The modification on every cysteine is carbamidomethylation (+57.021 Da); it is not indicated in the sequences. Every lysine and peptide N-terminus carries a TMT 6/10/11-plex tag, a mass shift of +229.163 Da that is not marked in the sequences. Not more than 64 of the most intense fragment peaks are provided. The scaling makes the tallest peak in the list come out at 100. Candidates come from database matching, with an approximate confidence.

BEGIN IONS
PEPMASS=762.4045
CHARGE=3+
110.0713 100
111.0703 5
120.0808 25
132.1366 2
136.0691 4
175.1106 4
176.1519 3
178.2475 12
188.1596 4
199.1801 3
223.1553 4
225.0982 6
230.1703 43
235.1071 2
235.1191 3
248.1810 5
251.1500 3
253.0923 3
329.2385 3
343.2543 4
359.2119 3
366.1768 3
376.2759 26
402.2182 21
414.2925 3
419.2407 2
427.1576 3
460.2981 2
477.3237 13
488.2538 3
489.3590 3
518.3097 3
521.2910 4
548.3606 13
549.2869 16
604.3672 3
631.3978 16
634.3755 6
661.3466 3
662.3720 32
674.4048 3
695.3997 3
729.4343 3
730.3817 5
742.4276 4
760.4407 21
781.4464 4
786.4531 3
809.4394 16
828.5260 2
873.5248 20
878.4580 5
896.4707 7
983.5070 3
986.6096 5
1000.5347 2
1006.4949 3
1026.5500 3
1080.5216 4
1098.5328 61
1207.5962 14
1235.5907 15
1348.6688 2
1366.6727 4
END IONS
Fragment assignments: 376.2759 -> y1, 477.3237 -> y2, 548.3606 -> y3, 695.3997 -> y4, 402.2182 -> b2, 549.2869 -> b3, 662.3720 -> b4, 809.4394 -> b5, 896.4707 -> b6, 983.5070 -> b7, 1098.5328 -> b8, 1235.5907 -> b9, 1348.6688 -> b10, 460.2981 -> y2-NH3, 631.3978 -> y4-CH4SO, 760.4407 -> y5-CH4SO, 873.5248 -> y6-CH4SO, 986.6096 -> y7-CH4SO, 878.4580 -> b6-H2O, 1080.5216 -> b8-H2O, 521.2910 -> a3, 634.3755 -> a4, 781.4464 -> a5, 1207.5962 -> a9, 223.1553 -> int. HL-CO, 225.0982 -> int. DH-CO, 235.1071 -> int. FS, 251.1500 -> int. HL, 253.0923 -> int. DH, 366.1768 -> int. DHL, 427.1576 -> int. SSDH, 110.0713 -> Imm-H, 120.0808 -> Imm-F, 230.1703 -> cleaved tag
Interpretation: GDFLFSSDHLIEM(+15.99)ATK (confidence 0.99)
Formula: C97[13C]8H163N21[15N]2O31S; Precursor mass error: +4.4 ppm; Share of listed intensity explained: 83%; Cleavages seen: 13 of 15; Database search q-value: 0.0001; Source protein: Unconventional myosin-Ib (MYO1B, O43795); Protein positions: 1061-1076; Organism: Homo sapiens; Measured neutral mass: 2284.192 Da

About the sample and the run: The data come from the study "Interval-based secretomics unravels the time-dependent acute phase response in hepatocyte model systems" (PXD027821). Sample source (organism): Homo sapiens. Sample details: material: secretome (cell culture supernatant). For digestion, trypsin was used. MS instrument: Q Exactive.